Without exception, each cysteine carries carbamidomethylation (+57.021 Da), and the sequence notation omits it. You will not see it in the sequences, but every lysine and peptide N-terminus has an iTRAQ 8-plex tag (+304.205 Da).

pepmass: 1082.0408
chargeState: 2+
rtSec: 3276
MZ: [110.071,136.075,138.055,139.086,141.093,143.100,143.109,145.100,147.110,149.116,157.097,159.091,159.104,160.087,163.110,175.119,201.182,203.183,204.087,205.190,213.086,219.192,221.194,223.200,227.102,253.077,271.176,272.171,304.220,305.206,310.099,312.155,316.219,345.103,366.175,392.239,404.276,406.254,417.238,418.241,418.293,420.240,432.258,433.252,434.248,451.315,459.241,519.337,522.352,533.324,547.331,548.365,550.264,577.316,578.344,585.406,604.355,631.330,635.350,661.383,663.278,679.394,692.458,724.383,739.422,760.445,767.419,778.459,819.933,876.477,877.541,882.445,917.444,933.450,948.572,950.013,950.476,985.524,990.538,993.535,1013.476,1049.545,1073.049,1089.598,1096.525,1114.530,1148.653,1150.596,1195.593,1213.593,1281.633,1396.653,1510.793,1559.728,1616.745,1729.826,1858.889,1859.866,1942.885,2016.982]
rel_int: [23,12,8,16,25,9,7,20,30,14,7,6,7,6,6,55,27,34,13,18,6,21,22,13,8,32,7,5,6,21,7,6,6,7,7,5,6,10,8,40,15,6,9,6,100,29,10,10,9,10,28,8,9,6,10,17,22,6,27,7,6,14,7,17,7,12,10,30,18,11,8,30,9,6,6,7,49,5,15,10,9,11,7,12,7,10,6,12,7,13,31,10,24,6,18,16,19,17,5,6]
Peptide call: ELGYDMTVPEFSAMIR
Estimated confidence: 99%
Other possibilities: -
Monoisotopic mass: 2162.0695 Da
Backbone bonds with an ion: 11 of 15
Precursor neutral mass: 2162.067 Da
Peak assignments:
b1+	434.248
y1+	175.119
y8+	950.476
y11+	1281.633
b5+	882.445
b2+	547.331
b3+	604.355
y14+	1616.745
y6+	724.383
y15+	1729.826
b8+	1213.593
y10+	1150.596
imm Y	136.075
y9+	1049.545
b7+	1114.530
a2+	519.337
a1+	406.254
y12+	1396.653
b4+	767.419
b6+	1013.476
y2-NH3+	271.176
prec-H2O++	1073.049
b8-H2O+	1195.593
b7-H2O+	1096.525
y8-NH3+	933.450
y13+	1559.728
PEFSAM internal	663.278
y5+	577.316

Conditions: Organism: Penaeus vannamei. Sample conditions: material: hepatopancreas; treatment: white spot syndrome virus infection; time: 12 h post infection. The proteins had been digested by trypsin. The measurements were made on Q Exactive HF.